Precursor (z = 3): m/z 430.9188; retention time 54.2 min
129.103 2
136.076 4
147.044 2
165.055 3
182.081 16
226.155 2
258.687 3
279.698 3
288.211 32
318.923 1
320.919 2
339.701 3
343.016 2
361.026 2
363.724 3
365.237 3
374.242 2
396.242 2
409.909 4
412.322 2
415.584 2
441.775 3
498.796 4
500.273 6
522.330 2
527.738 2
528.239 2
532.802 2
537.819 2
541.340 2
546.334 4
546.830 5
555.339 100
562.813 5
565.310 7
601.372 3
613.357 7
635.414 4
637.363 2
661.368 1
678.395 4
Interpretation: KEIEILRNLY
Estimated probability: 98%
Modified residues: none; Monoisotopic mass: 1289.7343 Da; Precursor error: +0.2 ppm; Intensity explained: 65%; Bonds covered: 6 of 9; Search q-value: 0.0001; Taxon: Homo sapiens; Measured neutral mass: 1289.735 Da; Order not shown by the fragments: K1-E4
Annotation:
555.339 b9^2
182.081 y1
613.357 b5
565.310 y4
500.273 b4
546.830 b9-NH3^2
546.334 b9-H2O^2
678.395 y5
136.076 Y immonium
498.796 b8^2
339.701 y5^2
363.724 b6^2
441.775 b7^2
396.242 y6^2
661.368 y5-NH3

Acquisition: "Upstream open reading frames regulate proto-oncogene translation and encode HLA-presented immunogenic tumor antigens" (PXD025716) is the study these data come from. The sample comes from Homo sapiens. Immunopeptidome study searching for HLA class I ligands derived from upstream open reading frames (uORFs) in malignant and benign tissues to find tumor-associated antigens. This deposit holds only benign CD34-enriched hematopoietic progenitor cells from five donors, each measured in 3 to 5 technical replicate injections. Conditions of this sample: material: CD34-enriched hematopoietic progenitor cells from mobilized blood; clinical group: benign (no hematological malignancy); extract: HLA class I peptides (W6/32 immunoaffinity); method: nano-LC-MS/MS, Orbitrap Fusion Lumos, CID, positive. A protease was not used on the sample before the peptides were measured. The peptide ions were fragmented by CID.